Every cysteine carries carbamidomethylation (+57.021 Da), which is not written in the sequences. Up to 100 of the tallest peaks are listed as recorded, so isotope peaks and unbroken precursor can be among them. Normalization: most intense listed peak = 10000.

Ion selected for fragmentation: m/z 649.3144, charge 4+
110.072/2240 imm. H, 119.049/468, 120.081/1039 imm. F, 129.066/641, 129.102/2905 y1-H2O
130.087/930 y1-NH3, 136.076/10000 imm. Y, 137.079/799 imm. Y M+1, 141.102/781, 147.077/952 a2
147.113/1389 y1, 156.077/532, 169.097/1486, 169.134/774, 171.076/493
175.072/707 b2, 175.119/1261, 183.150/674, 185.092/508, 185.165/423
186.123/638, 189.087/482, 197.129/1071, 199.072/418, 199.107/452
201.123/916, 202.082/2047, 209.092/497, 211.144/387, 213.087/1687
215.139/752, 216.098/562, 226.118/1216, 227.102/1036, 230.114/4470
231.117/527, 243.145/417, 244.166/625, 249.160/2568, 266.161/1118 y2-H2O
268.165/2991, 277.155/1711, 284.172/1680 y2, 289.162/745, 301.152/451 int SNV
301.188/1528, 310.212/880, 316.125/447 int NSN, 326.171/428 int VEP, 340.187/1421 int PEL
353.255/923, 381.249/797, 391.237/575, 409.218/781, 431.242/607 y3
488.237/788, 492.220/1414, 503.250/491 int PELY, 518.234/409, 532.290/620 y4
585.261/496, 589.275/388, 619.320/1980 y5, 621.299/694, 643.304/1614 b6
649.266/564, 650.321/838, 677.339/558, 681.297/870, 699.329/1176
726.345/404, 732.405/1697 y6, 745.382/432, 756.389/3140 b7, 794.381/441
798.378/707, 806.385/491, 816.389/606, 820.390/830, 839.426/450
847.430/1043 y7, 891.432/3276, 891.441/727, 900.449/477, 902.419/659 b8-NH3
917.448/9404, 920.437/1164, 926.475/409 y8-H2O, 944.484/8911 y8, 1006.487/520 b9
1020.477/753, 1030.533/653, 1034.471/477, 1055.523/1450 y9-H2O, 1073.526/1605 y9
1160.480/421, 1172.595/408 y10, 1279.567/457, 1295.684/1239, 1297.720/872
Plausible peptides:
1) SSNKPELYSTNSNVEPDISTFHK, almost certain
Mods: none
Precursor error: -0.4 ppm
Intensity explained: 42%
Cleavages seen: 14 of 22
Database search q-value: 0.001
Neutral mass: 2593.228 Da
Residues the ladder does not order: N3-E6, Y8-S9, T10-N13

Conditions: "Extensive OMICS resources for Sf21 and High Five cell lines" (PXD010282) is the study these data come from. Organisms in this study: Spodoptera frugiperda and Trichoplusia ni. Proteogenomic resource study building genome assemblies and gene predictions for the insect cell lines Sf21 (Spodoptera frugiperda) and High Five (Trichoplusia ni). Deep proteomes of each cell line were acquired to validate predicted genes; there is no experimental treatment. Conditions of this sample: strain: Sf21; material: cells; extract: tryptic peptides, high pH reversed-phase prefractionated; method: MaxQuant Andromeda peak list, HCD FTMS. Protease for the digest: trypsin. Fragment m/z values are singly charged equivalents where a charge could be assigned, and as recorded otherwise.